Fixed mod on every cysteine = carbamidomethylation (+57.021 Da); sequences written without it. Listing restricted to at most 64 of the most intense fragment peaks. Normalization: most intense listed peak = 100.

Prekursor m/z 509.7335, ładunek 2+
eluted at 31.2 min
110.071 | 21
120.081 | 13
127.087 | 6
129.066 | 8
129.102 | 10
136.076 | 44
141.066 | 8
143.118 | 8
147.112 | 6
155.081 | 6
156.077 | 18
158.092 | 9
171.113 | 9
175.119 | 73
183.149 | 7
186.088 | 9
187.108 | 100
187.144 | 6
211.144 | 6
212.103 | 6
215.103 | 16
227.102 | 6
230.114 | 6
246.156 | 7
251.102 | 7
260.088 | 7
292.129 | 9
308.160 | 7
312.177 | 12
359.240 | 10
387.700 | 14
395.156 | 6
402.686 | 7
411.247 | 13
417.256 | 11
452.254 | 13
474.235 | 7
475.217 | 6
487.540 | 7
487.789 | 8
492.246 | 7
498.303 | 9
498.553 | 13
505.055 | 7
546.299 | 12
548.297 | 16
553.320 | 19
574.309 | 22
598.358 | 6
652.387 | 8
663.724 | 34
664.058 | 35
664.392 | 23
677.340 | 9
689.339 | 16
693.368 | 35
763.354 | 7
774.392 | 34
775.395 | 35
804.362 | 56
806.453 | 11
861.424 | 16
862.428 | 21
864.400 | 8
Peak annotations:
y1: 175.119
y2: 312.177
y3: 411.247
y4: 574.309
y5: 689.339
y6: 804.362
y6^2+: 402.686
b2: 215.103
y1-NH3: 158.092
a2: 187.108
immonium H: 110.071
immonium Y: 136.076
Suggested sequence: DVDDYVHR - 99%
Mods: none; Molecular formula: C43H63N13O16; Monoisotopic mass: 1017.4516 Da; Intensity explained: 39%; Bonds covered: 6 of 7; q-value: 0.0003; Protein: RNA helicase (A0A0F7SFG0); Neutral mass: 1017.452 Da

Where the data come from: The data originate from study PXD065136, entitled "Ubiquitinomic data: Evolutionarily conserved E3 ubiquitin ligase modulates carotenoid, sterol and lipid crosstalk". The sample is from Phaffia rhodozyma. Experimental condition: strain: CBS 6938; genotype: wild type; material: cells; time: 12 h culture; extract: K-ε-GG ubiquitin remnant peptide enrichment. Proteins were subjected to digestion with trypsin. For these measurements the instrument was Q Exactive HF-X and fragmentation was done by HCD.